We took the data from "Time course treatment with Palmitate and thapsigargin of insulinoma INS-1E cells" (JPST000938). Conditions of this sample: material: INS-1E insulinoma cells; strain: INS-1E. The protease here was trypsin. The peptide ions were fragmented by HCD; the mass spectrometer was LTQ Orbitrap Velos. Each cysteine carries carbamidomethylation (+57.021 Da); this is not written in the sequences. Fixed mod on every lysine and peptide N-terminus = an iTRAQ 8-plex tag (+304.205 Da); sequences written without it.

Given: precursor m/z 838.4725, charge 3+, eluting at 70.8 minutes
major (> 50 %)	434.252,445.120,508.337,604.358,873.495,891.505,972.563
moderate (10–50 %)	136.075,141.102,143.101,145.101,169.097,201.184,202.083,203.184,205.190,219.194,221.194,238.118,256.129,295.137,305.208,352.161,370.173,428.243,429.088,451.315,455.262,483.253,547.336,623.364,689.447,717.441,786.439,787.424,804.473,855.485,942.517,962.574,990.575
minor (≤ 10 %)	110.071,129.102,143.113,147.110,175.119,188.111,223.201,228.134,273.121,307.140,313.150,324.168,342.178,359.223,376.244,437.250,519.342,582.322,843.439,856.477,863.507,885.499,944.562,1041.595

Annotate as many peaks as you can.
136.08,imm Y
141.10,internal PA-CO
169.10,internal PA
202.08,internal SGG
228.13,internal GGL
238.12,internal PAS-H2O
256.13,internal PAS
273.12,internal ASGG
305.21,whole tag
313.15,internal PASG
370.17,internal PASGG
434.25,b(1)
451.32,y(1)
483.25,internal PASGGL
508.34,y(2)
519.34,a(2)
547.34,b(2)
604.36,b(3)
623.36,y(3)
689.45,a(4)
717.44,b(4)
804.47,b(5)
863.51,a(6)
873.50,b(6)-H2O
885.50,y(5)
891.51,b(6)
942.52,y(6)
962.57,a(7)
972.56,b(7)-H2O
990.58,b(7)
1041.60,y(7)

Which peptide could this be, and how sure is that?
ELGLSSVPASGGLVGVYN[Deamidated]GK
P(correct): 99%